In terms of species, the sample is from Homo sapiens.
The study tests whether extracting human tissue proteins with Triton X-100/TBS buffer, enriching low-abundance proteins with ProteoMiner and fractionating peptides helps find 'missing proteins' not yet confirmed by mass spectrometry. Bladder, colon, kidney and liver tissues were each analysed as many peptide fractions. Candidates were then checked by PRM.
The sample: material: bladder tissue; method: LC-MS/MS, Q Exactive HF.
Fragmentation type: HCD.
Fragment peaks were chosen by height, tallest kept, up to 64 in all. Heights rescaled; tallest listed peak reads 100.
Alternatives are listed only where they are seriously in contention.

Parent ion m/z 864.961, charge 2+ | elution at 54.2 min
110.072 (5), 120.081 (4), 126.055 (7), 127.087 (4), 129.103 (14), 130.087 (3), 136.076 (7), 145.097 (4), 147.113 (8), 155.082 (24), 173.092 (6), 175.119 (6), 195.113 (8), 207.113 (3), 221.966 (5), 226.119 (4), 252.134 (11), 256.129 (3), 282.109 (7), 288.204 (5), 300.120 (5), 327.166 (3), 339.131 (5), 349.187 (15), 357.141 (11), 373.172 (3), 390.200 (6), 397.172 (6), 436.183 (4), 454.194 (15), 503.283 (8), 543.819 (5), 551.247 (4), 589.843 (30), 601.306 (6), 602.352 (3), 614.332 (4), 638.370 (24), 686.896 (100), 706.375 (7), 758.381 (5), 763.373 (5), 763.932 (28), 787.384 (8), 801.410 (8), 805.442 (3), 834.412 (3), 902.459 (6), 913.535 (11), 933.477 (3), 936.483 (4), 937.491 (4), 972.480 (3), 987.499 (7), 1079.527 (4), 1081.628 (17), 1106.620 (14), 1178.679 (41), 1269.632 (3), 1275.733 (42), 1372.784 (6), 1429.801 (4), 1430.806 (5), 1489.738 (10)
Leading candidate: SDPGPPPPAPTLVINEK
How sure: 99%
Other candidates: none found
Elemental formula: C78H125N19O25
Source protein: DNA-directed RNA polymerase III subunit RPC3 (POLR3C, Q9BUI4)
Residues whose order the peaks leave open: S1-D2, P8-A9, P10-L12, N15-E16
Peak annotations:
- 127.087: int. PG-28
- 129.103: y1-18
- 130.087: y1-17
- 147.113: y1
- 155.082: int. PG
- 195.113: int. PP
- 252.134: int. PGP
- 282.109: b3-18
- 300.120: b3
- 339.131: b4-18
- 349.187: int. PGPP
- 357.141: b4
- 373.172: y3-17
- 390.200: y3
- 436.183: b5-18
- 454.194: b5
- 503.283: y4
- 551.247: b6
- 589.843: y11^2
- 602.352: y5
- 638.370: y12^2
- 686.896: y13^2
- 763.932: y15^2
- 913.535: y8
- 1081.628: y10
- 1178.679: y11
- 1275.733: y12
- 1372.784: y13
- 1429.801: y14
- 1430.806: y14 iso1